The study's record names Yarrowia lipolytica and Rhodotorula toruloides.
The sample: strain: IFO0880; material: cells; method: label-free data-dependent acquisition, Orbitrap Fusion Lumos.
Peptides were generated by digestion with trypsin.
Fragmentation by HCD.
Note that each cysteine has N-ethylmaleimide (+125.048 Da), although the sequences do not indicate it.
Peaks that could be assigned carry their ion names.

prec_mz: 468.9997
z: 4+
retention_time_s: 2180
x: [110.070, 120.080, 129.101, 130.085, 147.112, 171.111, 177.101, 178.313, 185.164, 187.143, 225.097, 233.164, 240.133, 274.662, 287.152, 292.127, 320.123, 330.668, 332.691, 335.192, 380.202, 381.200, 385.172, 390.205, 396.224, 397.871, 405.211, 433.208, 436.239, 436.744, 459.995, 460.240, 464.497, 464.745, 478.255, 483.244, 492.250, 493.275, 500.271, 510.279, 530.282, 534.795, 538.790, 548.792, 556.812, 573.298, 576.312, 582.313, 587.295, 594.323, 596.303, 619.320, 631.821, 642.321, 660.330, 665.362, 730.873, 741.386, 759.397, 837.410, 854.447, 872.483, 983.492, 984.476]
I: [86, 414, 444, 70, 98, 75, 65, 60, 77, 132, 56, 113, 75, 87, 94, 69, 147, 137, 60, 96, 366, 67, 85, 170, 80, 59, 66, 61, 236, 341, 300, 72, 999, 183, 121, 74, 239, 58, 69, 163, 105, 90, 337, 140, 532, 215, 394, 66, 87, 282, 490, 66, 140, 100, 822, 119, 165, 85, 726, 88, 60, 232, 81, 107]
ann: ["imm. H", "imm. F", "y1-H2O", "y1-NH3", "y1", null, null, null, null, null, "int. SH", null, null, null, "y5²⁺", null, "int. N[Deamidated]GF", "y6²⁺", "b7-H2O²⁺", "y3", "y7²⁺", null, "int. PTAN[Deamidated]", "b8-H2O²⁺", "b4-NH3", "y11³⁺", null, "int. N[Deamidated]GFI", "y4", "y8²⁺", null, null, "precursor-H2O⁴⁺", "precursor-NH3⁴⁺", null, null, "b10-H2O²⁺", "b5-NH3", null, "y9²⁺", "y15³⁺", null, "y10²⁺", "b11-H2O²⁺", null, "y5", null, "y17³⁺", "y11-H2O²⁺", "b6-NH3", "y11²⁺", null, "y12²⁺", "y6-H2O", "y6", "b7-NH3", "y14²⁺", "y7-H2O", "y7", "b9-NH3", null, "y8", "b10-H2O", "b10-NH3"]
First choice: QGVKPTAN[Deamidated]GFIVSHTSTK [confident, 99%]
Mods: deamidation on N8; Formula: C82H133N23O27; Share of listed intensity explained: 77%; Cleavages seen: 14 of 17; Protein: Pentafunctional AROM polypeptide (FGENESH: predicted gene_5.443, A0A0K3CEP5); Protein's organism: Rhodotorula toruloides; Neutral mass: 1871.970 Da; Order not shown by the fragments: G2-V3, P5-T6, S16-T17